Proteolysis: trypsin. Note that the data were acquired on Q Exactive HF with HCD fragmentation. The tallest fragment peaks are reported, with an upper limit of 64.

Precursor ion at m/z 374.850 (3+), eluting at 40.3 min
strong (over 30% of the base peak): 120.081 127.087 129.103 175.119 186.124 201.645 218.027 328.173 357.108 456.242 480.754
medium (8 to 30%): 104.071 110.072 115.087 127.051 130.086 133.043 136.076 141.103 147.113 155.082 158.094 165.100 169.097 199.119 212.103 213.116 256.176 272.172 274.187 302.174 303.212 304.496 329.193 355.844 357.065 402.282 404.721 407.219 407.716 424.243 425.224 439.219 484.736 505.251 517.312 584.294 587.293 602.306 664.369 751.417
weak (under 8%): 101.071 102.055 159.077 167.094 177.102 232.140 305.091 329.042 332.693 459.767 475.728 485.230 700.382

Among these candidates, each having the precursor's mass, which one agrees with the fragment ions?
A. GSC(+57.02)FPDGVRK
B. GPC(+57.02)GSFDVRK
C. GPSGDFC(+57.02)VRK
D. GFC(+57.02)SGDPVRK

Select B (GPC(+57.02)GSFDVRK). b and y ions matched to peaks: 5 for A, 10 for B, 6 for C and 4 for D.

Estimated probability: 0.99
Explained peaks: 147.11 y1 +K; 303.21 y2 +R; 402.28 y3 +V; 201.65 y3^2; 517.31 y4 +D; 332.69 y5^2 +F; 751.42 y6 +S; 404.72 y7^2 +G; 484.74 y8^2 +C(+57.02); 355.84 y9^3 +P; 155.08 b2 +GP; 129.10 y1-H2O; 130.09 y1-NH3; 475.73 y8-H2O^2; 127.09 a2; 305.09 internal-C(+57.02)GS; 120.08 immonium F; 133.04 immonium C(cam)